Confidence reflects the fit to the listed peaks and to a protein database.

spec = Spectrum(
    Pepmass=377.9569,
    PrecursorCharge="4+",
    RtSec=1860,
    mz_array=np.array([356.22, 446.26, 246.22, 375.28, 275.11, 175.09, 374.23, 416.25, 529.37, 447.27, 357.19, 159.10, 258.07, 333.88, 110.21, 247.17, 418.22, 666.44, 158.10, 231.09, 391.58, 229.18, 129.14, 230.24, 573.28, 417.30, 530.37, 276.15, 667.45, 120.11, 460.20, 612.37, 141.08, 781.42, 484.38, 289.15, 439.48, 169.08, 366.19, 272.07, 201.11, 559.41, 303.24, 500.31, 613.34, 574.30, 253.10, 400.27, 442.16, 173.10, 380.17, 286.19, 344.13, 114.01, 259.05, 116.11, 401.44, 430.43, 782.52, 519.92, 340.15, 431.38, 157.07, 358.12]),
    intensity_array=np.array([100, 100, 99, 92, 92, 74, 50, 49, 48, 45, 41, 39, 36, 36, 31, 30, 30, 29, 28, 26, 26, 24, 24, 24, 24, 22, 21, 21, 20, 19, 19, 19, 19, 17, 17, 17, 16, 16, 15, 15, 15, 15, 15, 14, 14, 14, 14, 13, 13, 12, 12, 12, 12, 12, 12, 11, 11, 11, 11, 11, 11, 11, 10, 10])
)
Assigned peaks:
ion	m/z
y1	175.09
y2	303.24
y3	416.25
y4	529.37
y5	666.44
y5²⁺	333.88
y6	781.42
y8²⁺	484.38
y9²⁺	519.92
b2	275.11
b3	374.23
y1-H2O	157.07
y1-NH3	158.10
y2-NH3	286.19
imm(H)	110.21
y4 13C	530.37
y6 13C	782.52
Plausible peptides:
  HHVPASVDHLIQR - 0.99
PTMs: none
Elemental formula: C66H105N23O18
Precursor error: -1.5 ppm
Share of listed intensity explained: 31%
Cleavages seen: 10 of 12
Neutral mass: 1507.798 Da
Order taken from the database: S6-V7

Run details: Species listed for the study: Rhizobium sp. Leaf68 and Sphingomonas sp. Leaf257. The proteins were cleaved with trypsin. Fragmentation by HCD; spectra measured on Orbitrap Fusion. The fragment scans are low resolution (about ±0.5 m/z).